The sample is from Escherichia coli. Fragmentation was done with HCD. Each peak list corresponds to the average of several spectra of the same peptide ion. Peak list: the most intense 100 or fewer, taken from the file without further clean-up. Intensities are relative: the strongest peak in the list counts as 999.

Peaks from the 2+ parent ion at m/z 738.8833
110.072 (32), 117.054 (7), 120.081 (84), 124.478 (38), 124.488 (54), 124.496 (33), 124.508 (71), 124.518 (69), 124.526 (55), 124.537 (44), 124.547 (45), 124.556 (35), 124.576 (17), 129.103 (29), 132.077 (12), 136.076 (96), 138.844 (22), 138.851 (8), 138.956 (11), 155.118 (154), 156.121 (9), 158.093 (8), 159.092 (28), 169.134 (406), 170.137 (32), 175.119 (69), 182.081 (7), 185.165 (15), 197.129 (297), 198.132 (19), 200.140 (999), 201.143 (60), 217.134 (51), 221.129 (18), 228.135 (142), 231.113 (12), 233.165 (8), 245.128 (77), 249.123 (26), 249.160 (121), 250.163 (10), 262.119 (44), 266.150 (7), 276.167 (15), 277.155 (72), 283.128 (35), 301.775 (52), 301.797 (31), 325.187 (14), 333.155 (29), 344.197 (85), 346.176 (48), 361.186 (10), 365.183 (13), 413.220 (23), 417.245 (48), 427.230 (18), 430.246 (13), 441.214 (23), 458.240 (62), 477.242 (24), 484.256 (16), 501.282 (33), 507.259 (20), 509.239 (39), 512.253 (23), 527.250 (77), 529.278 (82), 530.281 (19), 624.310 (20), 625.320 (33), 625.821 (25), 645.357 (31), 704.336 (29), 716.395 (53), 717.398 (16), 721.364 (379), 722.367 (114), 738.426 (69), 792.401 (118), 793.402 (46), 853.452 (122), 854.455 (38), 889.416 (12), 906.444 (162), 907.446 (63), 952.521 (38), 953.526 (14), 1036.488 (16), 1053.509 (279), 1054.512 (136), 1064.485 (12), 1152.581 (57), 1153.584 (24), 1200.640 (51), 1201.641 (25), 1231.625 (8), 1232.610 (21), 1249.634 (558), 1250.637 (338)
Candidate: (+57.02)-GIPVFNAPFSNTR - 0.99
PTMs: carbamidomethylation on the N-terminus | Molecular formula: C67H101N19O19 | Theoretical neutral mass: 1475.7521 Da | Intensity explained: 72% | Cleavages seen: 10 of 12 | Source protein: D-3-phosphoglycerate dehydrogenase (serA, P0A9T0) | Position in protein: 98-110 | Taxon: Escherichia coli
Interpreted peaks: 120.081 = immonium F | 158.093 = y(1)-NH3 | 169.134 = int(PV-CO) | 170.137 = int(PV-CO) isotope | 175.119 = y(1) | 197.129 = int(PV) | 198.132 = int(PV) isotope | 200.140 = a(2) | 201.143 = a(2) isotope | 217.134 = int(PF-CO) | 228.135 = b(2) | 245.128 = int(PF) | 262.119 = int(FN) | 276.167 = y(2) | 325.187 = b(3) | 333.155 = int(FNA) | 344.197 = int(PVF) | 361.186 = y(6)++ | 458.240 = int(PVFN) | 477.242 = y(4) | 529.278 = int(PVFNA) | 530.281 = int(PVFNA) isotope | 624.310 = y(5) | 625.320 = y(11)++ | 625.821 = y(11)++ isotope | 704.336 = y(6)-NH3 | 721.364 = y(6) | 722.367 = y(6) isotope | 792.401 = y(7) | 793.402 = y(7) isotope | 853.452 = b(8) | 854.455 = b(8) isotope | 889.416 = y(8)-NH3 | 906.444 = y(8) | 907.446 = y(8) isotope | 1036.488 = y(9)-NH3 | 1053.509 = y(9) | 1054.512 = y(9) isotope | 1152.581 = y(10) | 1153.584 = y(10) isotope | 1231.625 = y(11)-H2O | 1232.610 = y(11)-NH3 | 1249.634 = y(11) | 1250.637 = y(11) isotope